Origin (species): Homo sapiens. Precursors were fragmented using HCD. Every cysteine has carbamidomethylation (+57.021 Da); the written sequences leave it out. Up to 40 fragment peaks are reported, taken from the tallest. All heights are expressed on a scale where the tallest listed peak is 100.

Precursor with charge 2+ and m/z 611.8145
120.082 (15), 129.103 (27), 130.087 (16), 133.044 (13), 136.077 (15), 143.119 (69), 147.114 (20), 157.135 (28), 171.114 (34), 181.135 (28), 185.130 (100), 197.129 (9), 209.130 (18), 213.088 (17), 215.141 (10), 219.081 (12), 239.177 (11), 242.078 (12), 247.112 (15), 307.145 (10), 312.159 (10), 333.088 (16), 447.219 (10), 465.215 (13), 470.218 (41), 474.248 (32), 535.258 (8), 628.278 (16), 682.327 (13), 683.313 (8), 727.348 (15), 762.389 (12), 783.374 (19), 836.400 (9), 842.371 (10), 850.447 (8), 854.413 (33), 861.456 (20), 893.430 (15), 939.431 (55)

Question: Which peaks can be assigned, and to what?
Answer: y1 at 147.114; y2 at 307.145; y4 at 465.215; y5 at 628.278; y6 at 727.348; y7 at 842.371; y8 at 939.431; y8^2 at 470.218; b2 at 185.130; y1-H2O at 129.103; y1-NH3 at 130.087; a2 at 157.135; int AV-CO at 143.119; int AV at 171.114; int VP at 197.129; int PD at 213.088; int VPD at 312.159; Imm-C(cam) at 133.044; Imm-Y at 136.077

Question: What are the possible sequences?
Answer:
* IAVPDVYSACK (prob. 99%)